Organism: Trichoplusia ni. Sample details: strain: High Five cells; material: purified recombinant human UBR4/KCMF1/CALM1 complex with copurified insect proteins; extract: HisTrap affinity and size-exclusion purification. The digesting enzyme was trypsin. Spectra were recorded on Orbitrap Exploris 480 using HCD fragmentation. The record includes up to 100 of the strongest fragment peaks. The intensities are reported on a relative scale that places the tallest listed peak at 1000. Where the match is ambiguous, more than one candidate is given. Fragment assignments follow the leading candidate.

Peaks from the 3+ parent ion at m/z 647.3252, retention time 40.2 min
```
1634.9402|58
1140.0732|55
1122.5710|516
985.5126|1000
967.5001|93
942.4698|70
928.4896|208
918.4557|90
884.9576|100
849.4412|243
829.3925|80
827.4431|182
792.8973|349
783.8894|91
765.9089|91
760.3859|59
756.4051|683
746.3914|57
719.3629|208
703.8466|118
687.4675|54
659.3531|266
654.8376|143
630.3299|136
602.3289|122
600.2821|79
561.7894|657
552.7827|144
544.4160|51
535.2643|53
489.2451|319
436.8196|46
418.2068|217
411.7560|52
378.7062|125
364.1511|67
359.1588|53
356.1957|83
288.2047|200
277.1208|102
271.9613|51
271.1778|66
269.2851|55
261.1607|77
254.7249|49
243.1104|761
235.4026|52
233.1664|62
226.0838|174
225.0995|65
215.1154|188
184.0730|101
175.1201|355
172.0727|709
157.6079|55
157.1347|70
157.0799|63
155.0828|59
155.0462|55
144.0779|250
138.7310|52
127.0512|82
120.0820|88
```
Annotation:
mz,ion
175.1201,y1+ +R
418.2068,y4+ +GAD
489.2451,y5+ +A
602.3289,y6+ +I
659.3531,y7+ +G
756.4051,y8+ +P
378.7062,y8++
827.4431,y9+ +A
928.4896,y10+ +T
985.5126,y11+ +G
1122.5710,y12+ +H
561.7894,y12++
654.8376,y14++ +SV
719.3629,y15++ +E
792.8973,y16++ +F
849.4412,y17++ +L
884.9576,y18++ +A
172.0727,b2+ +NG
243.1104,b3+ +A
356.1957,b4+ +L
967.5001,y11-H2O+
552.7827,y12-H2O++
783.8894,y16-H2O++
155.0462,b2-NH3+
225.0995,b3-H2O+
226.0838,b3-NH3+
144.0779,a2+
215.1154,a3+
155.0828,int. PG
233.1664,int. LF-CO
261.1607,int. LF
277.1208,int. FE
364.1511,int. FES
120.0820,immonium F
Candidate: NGALFESVHGTAPGIAGADR
Confidence: 0.99
Mass error: -0.5 ppm
Intensity explained: 81%
Cleavages seen: 15 of 19
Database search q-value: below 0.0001
Protein: Isocitrate dehydrogenase [NAD] subunit, mitochondrial (LOC113493780, A0A7E5VH01)
Observed mass: 1938.954 Da
Order not shown by the fragments: N1-G2, S7-V8, G17-D19